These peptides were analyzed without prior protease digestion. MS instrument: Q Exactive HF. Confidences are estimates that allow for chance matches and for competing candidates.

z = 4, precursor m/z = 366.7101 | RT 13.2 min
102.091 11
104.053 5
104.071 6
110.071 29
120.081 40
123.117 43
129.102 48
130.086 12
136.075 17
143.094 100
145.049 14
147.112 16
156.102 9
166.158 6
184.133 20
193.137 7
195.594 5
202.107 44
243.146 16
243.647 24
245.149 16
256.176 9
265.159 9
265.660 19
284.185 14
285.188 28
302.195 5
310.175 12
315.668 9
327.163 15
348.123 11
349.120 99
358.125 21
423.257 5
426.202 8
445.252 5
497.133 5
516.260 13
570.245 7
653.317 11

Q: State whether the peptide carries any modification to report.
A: The answer is no.

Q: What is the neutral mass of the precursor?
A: Taking the proton mass 1.00728 off the m/z and then multiplying by 4 gives 1462.811 Da.

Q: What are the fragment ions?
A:
y1: 147.11
y2: 310.18
y3: 423.26
b2: 256.18
b4: 516.26
b5: 653.32
b5²⁺: 327.16
y1-H2O: 129.10
y1-NH3: 130.09
b2-NH3²⁺: 120.08
imm M: 104.05
imm H: 110.07
imm Y: 136.08

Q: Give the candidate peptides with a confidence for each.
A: RVMEHFIKLYK (almost certain)

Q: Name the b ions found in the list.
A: b2, b4 and b5.